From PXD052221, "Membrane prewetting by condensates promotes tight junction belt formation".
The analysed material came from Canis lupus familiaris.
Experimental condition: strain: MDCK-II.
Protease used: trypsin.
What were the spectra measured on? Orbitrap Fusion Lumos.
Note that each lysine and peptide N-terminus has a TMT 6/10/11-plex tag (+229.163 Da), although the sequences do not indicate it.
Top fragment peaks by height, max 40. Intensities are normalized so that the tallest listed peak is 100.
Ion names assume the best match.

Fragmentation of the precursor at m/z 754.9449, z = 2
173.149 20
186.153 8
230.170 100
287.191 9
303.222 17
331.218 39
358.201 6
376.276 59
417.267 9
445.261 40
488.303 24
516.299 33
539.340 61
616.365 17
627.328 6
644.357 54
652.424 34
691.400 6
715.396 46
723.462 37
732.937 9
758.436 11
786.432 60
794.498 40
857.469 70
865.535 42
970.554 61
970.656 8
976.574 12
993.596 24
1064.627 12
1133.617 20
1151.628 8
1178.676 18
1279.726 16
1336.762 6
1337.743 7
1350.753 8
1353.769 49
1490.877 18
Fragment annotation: 376.276 y1 | 539.340 y2 | 652.424 y3 | 723.462 y4 | 794.498 y5 | 865.535 y6 | 993.596 y7 | 1064.627 y8 | 1178.676 y9 | 331.218 b1 | 445.261 b2 | 516.299 b3 | 644.357 b4 | 715.396 b5 | 786.432 b6 | 857.469 b7 | 970.554 b8 | 1133.617 b9 | 976.574 y7-NH3 | 627.328 b4-NH3 | 303.222 a1 | 417.267 a2 | 488.303 a3 | 616.365 a4 | 758.436 a6 | 230.170 whole tag
Best candidate: TNAQAAALYK
Posterior probability: 0.99
Formula: C62[13C]8H115N15[15N]2O19
Theoretical neutral mass: 1507.8764 Da
Bonds covered: 9 of 9
Measured neutral mass: 1507.875 Da
Stretches of unproven order: none